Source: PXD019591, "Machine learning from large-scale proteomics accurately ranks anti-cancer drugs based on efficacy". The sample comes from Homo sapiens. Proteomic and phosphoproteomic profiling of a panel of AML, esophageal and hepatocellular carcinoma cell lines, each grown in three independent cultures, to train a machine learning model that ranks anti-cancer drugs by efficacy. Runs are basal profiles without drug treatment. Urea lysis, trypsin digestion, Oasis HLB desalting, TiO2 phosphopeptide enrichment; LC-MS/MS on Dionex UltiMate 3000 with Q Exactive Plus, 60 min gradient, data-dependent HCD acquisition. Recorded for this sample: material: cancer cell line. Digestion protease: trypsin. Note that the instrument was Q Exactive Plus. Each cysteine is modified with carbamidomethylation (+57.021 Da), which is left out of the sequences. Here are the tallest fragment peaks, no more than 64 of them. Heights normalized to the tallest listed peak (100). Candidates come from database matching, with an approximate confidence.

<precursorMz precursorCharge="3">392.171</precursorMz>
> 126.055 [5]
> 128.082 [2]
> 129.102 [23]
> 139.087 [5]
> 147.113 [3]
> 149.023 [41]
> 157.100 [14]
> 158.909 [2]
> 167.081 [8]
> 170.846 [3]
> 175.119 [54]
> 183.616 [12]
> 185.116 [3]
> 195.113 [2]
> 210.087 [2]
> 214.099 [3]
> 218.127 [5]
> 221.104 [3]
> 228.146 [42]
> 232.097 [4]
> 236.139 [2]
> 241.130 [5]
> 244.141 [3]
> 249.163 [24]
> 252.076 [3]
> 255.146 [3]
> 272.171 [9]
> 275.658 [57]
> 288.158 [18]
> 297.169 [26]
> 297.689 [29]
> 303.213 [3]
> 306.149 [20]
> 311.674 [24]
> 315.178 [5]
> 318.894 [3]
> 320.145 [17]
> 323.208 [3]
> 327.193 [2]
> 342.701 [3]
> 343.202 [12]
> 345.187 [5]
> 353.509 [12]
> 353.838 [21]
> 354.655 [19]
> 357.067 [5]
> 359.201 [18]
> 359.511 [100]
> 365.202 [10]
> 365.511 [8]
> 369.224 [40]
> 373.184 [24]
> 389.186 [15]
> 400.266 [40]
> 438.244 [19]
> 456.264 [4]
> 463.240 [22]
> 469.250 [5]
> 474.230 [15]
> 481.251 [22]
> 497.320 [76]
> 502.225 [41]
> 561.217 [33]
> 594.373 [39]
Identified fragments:
175.119  y1 +R
272.171  y2 +P
369.224  y3 +P
185.116  y3^2
244.141  b2 +RS
373.184  b3 +E
502.225  b4 +E
320.145  b5^2 +H
255.146  y2-NH3
438.244  y4-H3PO4
288.158  y5-H3PO4^2
354.655  b6-H3PO4^2
345.187  a3
474.230  a4
359.511  prec-H3PO4^3
Candidates, best first:
#1 RSEEHS[Phospho]PPR | firm, 99%
Matched intensity: 34%; Bond coverage: 7 of 8; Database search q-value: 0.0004; Protein match: RNA-binding protein 12B (RBM12B, Q8IXT5); Organism: Homo sapiens